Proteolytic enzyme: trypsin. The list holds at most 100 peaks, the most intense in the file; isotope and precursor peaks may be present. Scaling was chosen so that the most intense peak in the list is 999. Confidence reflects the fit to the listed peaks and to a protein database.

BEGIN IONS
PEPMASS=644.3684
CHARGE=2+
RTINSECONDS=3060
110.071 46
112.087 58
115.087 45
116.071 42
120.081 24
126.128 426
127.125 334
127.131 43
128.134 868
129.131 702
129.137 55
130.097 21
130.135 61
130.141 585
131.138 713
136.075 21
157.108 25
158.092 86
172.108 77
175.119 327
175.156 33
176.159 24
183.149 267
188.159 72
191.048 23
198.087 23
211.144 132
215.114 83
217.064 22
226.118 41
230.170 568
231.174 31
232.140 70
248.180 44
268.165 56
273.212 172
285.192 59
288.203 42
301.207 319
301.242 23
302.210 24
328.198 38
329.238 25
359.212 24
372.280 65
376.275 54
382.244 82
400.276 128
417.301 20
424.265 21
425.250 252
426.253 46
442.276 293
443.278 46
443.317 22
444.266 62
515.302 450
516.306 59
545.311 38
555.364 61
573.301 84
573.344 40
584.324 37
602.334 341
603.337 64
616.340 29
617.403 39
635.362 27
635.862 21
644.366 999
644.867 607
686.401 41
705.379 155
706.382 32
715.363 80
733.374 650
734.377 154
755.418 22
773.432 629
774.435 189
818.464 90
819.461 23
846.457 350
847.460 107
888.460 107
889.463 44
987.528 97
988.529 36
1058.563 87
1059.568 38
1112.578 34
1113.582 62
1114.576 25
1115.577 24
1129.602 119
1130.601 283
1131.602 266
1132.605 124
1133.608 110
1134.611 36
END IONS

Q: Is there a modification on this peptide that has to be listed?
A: Yes, specifically a TMT 6/10/11-plex tag on the N-terminus.

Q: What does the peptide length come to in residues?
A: 10 residues in total.

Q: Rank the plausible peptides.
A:
#1 [+229.1629]-AVDSMIPIGR | very high

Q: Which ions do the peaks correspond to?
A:
175.119 → y1
232.140 → y2
442.276 → y4
555.364 → y5
686.401 → y6
773.432 → y7
888.460 → y8
987.528 → y9
301.207 → b1
400.276 → b2
515.302 → b3
602.334 → b4
733.374 → b5
846.457 → b6
157.108 → y1-18
158.092 → y1-17
215.114 → y2-17
328.198 → y3-17
424.265 → y4-18
425.250 → y4-17
755.418 → y7-18
584.324 → b4-18
715.363 → b5-18
273.212 → a1
372.280 → a2
705.379 → a5
818.464 → a6
635.362 → prec-18(2+)
644.366 → prec(2+)
183.149 → IP-28 internal
211.144 → IP internal
268.165 → PIG internal
112.087 → imm R-17
230.170 → tag ion
126.128 → reporter
127.125 → reporter
127.131 → reporter
128.134 → reporter
129.131 → reporter
129.137 → reporter
130.135 → reporter
130.141 → reporter
131.138 → reporter
231.174 → tag ion 13C
302.210 → b1 13C
426.253 → y4-17 13C
443.278 → y4 13C
516.306 → b3 13C
603.337 → b4 13C
635.862 → prec-18(2+) 13C
644.867 → prec(2+) 13C
706.382 → a5 13C
734.377 → b5 13C
774.435 → y7 13C
819.461 → a6 13C
847.460 → b6 13C
889.463 → y8 13C
988.529 → y9 13C

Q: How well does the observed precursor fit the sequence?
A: That is an error of +0.2 ppm, since the calculated m/z is 644.3683.

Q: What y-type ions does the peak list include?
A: y1, y2, y4, y5, y6, y7, y8 and y9.

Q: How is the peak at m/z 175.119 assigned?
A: The signal at m/z 175.119 is annotated y1: the last residue (R), charge 1+.